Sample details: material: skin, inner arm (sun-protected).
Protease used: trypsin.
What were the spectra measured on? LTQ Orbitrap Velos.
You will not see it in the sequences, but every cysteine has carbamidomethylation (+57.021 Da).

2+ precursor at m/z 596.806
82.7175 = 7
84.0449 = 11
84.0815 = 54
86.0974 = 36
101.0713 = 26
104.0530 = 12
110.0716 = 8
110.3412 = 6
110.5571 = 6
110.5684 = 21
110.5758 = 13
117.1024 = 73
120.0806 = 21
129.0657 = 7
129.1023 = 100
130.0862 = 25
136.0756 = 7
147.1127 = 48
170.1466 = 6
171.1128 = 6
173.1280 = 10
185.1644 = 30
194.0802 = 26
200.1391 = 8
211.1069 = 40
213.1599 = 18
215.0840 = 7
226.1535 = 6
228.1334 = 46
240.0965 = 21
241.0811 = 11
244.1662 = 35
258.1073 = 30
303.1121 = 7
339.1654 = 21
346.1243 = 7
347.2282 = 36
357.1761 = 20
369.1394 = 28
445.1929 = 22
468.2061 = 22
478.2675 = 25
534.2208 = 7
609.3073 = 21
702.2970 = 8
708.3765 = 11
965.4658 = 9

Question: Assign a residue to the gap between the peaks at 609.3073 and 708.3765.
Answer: The step is 99.0692; valine (V) has residue mass 99.0684 and matches it.

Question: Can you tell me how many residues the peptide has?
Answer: It has 10 residues.

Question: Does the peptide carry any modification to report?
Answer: No.

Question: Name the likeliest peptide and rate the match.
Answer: VQEQVMMTVK
Confidence: 0.98
Also possible: none close

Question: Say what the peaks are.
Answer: y1-H2O = 129.1023; imm(K-NH3) = 84.0815; y1 = 147.1127; b2 = 228.1334; b2-NH3 = 211.1069; y3 = 347.2282; imm(Q) = 101.0713; y1-NH3 = 130.0862; y4 = 478.2675; b4-NH3 = 468.2061; b3-H2O = 339.1654; y5 = 609.3073; b3 = 357.1761; imm(M) = 104.0530; imm(E-H2O) = 84.0449; y6 = 708.3765; a2 = 200.1391

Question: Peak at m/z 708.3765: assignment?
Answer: Peak m/z 708.3765 -> y6: the last 6 residues (VMMTVK), charge 1+.

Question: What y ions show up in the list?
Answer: y1, y3, y4, y5 and y6.